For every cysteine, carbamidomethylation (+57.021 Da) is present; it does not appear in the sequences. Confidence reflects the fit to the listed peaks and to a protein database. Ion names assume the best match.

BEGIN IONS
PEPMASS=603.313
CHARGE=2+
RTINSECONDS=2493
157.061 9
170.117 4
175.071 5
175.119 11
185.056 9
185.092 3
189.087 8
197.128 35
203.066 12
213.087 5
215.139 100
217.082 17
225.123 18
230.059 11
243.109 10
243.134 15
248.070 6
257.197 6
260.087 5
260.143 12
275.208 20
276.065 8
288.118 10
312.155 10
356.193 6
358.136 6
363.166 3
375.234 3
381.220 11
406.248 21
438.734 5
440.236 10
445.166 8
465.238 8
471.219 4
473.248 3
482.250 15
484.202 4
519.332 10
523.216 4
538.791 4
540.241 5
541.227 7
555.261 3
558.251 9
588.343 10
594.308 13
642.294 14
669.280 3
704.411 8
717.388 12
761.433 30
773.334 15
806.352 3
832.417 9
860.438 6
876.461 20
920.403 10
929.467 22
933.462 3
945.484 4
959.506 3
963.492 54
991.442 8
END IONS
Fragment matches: {"275.208": "y2 +KK", "406.248": "y3 +M", "519.332": "y4 +I", "704.411": "y6 +GQ", "761.433": "y7 +G", "381.220": "y7²⁺", "876.461": "y8 +D", "438.734": "y8²⁺", "963.492": "y9 +S", "482.250": "y9²⁺", "538.791": "y10²⁺ +L", "243.134": "b2 +EL", "257.197": "y2-H2O", "945.484": "y9-H2O", "473.248": "y9-H2O²⁺", "225.123": "b2-H2O", "312.155": "b3-H2O", "484.202": "b5-H2O", "541.227": "b6-H2O", "669.280": "b7-H2O", "215.139": "a2", "594.308": "parent-H2O²⁺", "175.071": "internal SD-CO", "185.056": "internal SD-H2O", "203.066": "internal SD", "243.109": "internal GGQ", "260.087": "internal SDG", "260.143": "internal MK", "356.193": "internal GGQI", "358.136": "internal DGGQ"}
Top hit: ELSDGGQIMKK (very strong, 99%)
Mods: none
Molecular formula: C50H88N14O18S
Monoisotopic mass: 1204.6122 Da
Bond coverage: 8 of 10
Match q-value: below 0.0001
Protein match: C4-dicarboxylate transport transcriptional regulatory protein DctD (dctD-1, Q5LS76)
Species: Ruegeria pomeroyi
Residues the ladder does not order: G6-Q7

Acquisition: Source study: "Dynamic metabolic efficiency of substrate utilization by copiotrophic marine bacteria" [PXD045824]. Species listed for the study: Alteromonas macleodii and Ruegeria pomeroyi DSS-3. Experimental condition: strain: DSS-3; material: cells; medium: glucose + acetate. The proteins were cleaved with trypsin. The data come from Orbitrap Fusion.